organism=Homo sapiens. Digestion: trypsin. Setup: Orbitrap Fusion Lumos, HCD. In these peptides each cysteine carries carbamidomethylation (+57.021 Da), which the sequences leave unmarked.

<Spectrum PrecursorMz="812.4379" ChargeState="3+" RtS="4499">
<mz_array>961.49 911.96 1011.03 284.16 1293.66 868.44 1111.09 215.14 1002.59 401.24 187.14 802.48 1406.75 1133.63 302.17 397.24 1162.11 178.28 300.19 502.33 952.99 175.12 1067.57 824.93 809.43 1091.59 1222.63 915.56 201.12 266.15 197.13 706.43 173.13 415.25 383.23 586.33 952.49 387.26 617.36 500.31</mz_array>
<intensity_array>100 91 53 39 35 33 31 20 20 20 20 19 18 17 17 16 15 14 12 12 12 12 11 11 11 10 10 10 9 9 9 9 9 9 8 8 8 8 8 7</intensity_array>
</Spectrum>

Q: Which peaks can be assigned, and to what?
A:
175.12	y1+
502.33	y4+
617.36	y5+
802.48	y7+
915.56	y8+
1002.59	y9+
1133.63	y10+
1293.66	y11+
1406.75	y12+
824.93	y14++
868.44	y15++
911.96	y16++
961.49	y17++
1011.03	y18++
1067.57	y19++
1111.09	y20++
215.14	b2+
302.17	b3+
415.25	b4+
952.49	y17-H2O++
952.99	y17-NH3++
197.13	b2-H2O+
284.16	b3-H2O+
397.24	b4-H2O+
187.14	a2+
387.26	a4+
173.13	SL-CO internal
201.12	SL internal
300.19	SLV internal
401.24	TSLV internal

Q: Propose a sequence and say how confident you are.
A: ITSLVVSSNQLCMSLGKDTLLR
ID confidence: 0.99
Alternative assignments: none

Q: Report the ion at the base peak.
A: The peak at m/z 961.49 belongs to y17++, i.e. the last 17 residues (VSSNQLCMSLGKDTLLR), charge 2+.